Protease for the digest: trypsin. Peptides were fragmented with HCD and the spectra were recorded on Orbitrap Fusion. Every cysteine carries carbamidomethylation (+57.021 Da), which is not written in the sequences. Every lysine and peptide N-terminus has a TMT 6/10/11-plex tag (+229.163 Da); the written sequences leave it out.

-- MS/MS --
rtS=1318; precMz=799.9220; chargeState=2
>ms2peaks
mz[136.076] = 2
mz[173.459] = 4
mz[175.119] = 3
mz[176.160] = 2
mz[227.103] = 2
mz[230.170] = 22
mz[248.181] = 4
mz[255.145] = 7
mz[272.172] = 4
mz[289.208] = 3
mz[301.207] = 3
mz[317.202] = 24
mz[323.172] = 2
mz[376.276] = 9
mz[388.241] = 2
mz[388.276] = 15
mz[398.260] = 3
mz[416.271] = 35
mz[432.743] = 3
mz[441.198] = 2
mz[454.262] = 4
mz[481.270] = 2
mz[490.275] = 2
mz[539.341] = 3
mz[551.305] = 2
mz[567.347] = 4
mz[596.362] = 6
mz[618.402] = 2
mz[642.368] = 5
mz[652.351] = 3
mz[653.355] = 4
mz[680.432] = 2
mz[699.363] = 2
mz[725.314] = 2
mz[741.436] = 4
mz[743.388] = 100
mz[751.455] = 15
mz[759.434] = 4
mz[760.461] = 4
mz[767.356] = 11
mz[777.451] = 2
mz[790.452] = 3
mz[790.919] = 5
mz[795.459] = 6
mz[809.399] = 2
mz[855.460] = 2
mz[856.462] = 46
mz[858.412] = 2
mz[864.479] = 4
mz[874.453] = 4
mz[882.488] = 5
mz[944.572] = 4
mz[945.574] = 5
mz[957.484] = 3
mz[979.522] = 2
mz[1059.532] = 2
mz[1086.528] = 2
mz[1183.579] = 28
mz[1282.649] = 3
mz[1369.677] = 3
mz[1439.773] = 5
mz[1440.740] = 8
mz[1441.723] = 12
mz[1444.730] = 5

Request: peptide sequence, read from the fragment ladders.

With a charge of 2+, the precursor at m/z 799.9220 amounts to 1597.829 Da as a neutral molecule.

y series | from C-terminus | start H2O + H+ (19.018):
y1 175.119: +156.101 = R
y2 272.172: +97.053 = P
y(n) 743.388: +471.216 = residues left unassigned
y(n) 858.412: +115.024 = D
y(n) 957.484: +99.072 = V
y(n) 1086.528: +129.044 = E
y(n) 1183.579: +97.051 = P
y(n) 1282.649: +99.070 = V
Beyond the last y ion, up to the whole peptide (MH+): 316.19 = S with the terminal +229.16

With a proton (1.007) as the starting point, the b ladder from the N-terminus reads:
b1 317.202: +316.195 = S with the terminal +229.16
b2 416.271: +99.069 = V
b4 642.368: +226.097 = a mass that would fit E + P
b5 741.436: +99.068 = V
b6 856.462: +115.026 = D

Putting the steps together: SVPEVD<471.216>PR. This is not a full sequence.

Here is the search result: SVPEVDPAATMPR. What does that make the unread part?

PAATM accounts for the 471.216 gap (calc. 471.215).
The peptide's calculated mass is 1597.834 Da.

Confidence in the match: very high
Identified fragments: 175.119 -> y1, 272.172 -> y2, 743.388 -> y7, 858.412 -> y8, 957.484 -> y9, 1086.528 -> y10, 1183.579 -> y11, 1282.649 -> y12, 317.202 -> b1, 416.271 -> b2, 642.368 -> b4, 741.436 -> b5, 856.462 -> b6, 255.145 -> y2-NH3, 398.260 -> b2-H2O, 289.208 -> a1, 388.276 -> a2, 790.919 -> precursor-H2O++, 227.103 -> internal PE, 441.198 -> internal PEVD, 230.170 -> cleaved tag